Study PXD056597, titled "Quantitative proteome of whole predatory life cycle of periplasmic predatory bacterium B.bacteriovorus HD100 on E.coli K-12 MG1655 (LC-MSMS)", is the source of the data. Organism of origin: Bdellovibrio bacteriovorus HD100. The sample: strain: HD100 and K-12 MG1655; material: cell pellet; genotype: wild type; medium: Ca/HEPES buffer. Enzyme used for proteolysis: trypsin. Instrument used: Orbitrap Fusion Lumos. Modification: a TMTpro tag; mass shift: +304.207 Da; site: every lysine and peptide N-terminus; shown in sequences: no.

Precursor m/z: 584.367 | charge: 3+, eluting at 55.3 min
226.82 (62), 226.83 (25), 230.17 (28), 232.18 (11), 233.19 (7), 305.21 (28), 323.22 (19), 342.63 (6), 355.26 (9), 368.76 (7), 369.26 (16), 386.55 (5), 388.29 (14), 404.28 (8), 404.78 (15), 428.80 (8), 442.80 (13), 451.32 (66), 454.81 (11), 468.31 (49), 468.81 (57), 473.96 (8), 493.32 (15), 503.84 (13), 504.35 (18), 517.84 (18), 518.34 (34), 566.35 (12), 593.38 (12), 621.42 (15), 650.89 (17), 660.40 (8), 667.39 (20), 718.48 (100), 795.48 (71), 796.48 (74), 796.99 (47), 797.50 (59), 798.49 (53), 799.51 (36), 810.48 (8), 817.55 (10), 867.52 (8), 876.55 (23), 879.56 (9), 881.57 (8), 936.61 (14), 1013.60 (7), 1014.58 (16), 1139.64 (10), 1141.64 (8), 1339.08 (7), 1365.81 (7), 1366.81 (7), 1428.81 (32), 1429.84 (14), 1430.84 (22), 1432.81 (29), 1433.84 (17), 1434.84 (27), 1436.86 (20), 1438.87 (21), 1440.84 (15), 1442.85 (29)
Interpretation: KFTVTDK (prob. 0.90)
Formula: C62[13C]21H138N12[15N]6O21
Calculated monoisotopic mass: 1750.0811 Da
Matched intensity: 15%
Backbone bonds with an ion: 6 of 6
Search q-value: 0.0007
Protein match: Uncharacterized protein (Bd3023, Q6MIX2)
Taxon: Bdellovibrio bacteriovorus
Order not fixed by the main ion series: none
Ion assignments: 305.21 = whole tag; 369.26 = b1++; 442.80 = b2++; 451.32 = y1; 493.32 = b3++; 566.35 = y2; 593.38 = b5++; 650.89 = b6++; 667.39 = y3; 867.52 = y5; 1014.58 = y6
Probably mixed in: KAQVPGLK [z=3] - 621.42 = y3; 718.48 = y4; 817.55 = y5; 936.61 = b3